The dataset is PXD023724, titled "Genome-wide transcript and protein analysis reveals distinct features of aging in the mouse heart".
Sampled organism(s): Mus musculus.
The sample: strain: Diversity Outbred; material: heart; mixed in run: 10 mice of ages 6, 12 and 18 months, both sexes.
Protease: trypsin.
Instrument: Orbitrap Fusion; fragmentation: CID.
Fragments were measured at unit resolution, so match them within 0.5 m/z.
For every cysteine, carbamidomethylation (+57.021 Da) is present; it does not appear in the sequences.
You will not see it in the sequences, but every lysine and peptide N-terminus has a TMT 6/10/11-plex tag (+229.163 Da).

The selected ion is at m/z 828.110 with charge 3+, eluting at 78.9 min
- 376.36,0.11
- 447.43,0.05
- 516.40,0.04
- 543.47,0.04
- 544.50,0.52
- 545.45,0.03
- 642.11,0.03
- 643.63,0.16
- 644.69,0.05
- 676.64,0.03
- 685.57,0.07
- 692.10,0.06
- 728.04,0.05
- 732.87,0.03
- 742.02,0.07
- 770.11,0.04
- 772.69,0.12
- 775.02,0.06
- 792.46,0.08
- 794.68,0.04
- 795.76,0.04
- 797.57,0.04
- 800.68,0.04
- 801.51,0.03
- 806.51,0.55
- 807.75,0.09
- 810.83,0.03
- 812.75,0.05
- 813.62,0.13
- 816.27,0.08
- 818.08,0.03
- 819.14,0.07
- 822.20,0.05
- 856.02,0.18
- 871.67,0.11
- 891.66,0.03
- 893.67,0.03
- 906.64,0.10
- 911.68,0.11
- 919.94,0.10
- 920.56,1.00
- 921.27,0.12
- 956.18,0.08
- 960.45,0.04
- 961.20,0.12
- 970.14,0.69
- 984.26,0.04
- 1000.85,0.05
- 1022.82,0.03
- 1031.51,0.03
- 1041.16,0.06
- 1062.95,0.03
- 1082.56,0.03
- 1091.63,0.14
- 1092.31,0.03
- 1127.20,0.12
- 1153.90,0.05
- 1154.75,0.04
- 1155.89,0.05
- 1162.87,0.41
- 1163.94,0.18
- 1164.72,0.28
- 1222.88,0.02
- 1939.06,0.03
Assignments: y1 376.36; y2 447.43; b3 516.40; y3 544.50; y3 M+1 545.45; y4 643.63; y4 M+1 644.69; y13++ 770.11; y5 772.69; b15-H2O++ 797.57; b15++ 806.51; p-H2O+++ 822.20; b16++ 856.02; y6 871.67; y16++ 891.66; b17-H2O++ or y17-NH3++ 911.68; y17++ 919.94; b18-H2O++ 961.20; b18++ 970.14; y18++ 984.26; y7 1022.82; b9 1031.51; y19++ 1041.16; y20++ 1091.63; y9 1222.88; b18 1939.06
Proposed peptide: ATNQGGSVSGTASLEVEVPAK + a sodium ion in place of a proton (+21.982 Da) (site open)
Assignment confidence: 90%
From protein: Titin (Ttn, A2ASS6) | Location: 32793-32813 | Protein's organism: Mus musculus | Neutral mass: 2481.308 Da